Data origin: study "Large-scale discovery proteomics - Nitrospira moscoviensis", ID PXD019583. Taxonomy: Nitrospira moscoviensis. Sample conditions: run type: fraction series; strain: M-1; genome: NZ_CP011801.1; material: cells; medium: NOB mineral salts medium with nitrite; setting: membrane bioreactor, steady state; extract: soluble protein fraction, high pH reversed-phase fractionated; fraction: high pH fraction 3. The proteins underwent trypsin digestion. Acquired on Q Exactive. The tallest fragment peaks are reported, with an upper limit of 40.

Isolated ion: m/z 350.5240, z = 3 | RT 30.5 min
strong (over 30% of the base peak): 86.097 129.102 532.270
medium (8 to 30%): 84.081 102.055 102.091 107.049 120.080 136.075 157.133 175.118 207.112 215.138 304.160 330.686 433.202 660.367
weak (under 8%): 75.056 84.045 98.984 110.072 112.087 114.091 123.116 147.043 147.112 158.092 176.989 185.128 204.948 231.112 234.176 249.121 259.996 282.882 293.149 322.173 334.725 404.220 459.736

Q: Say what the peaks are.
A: {"86.097": "imm(L/I)", "532.270": "y4", "84.081": "imm(K-NH3)", "175.118": "y1", "120.080": "imm(F)", "304.160": "y2", "433.202": "y3", "660.367": "y5", "215.138": "a2", "102.055": "imm(E)", "330.686": "y5 2+", "459.736": "y7-H2O 2+", "112.087": "imm(R-NH3)", "322.173": "y5-NH3 2+", "84.045": "imm(E-H2O)", "158.092": "y1-NH3", "404.220": "y6 2+"}

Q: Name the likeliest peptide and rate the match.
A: LEFKVEER
Estimated probability: 99%
Runners-up: none in contention

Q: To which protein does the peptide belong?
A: Putative dihem cytochrome c (NITMOv2_0741, A0A0K2G990), residues 138 to 145.

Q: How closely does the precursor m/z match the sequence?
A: The calculated m/z is 350.5257, so the error is -4.9 ppm.

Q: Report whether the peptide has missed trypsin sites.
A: 1 missed: after K4.